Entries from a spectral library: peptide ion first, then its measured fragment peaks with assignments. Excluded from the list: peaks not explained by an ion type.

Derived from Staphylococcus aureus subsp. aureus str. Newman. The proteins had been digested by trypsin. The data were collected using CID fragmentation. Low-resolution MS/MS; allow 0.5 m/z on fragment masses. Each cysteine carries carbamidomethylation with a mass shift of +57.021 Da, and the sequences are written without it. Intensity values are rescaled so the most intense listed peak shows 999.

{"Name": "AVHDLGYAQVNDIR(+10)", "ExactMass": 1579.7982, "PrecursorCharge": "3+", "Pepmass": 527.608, "peak_mz": [185.12, 297.33, 298.23, 313.72, 377.69, 413.27, 469.48, 478.29, 509.33, 510.28, 518.74, 585.04, 593.42, 626.38, 627.35, 642.41, 699.01, 737.43, 754.51, 756.41, 757.41, 825.57, 827.41, 955.53, 956.60], "i": [53, 50, 999, 56, 126, 146, 121, 566, 124, 221, 111, 53, 28, 467, 17, 98, 32, 53, 153, 233, 18, 22, 165, 229, 18], "annotation": ["y1", "b6 2+", "y2", "y5 2+", "y6 2+", "y3", "b9-H2O 2+", "b9 2+", "y4-H2O", "y4-NH3", "b10-H2O 2+", "b11 2+", "b6", "y5", "y5 isotope", "b12 2+", "b13 2+", "y6-NH3", "y6", "b7", "b7 isotope", "y7", "b8", "b9", "b9 isotope"]}
Assignment confidence: 99%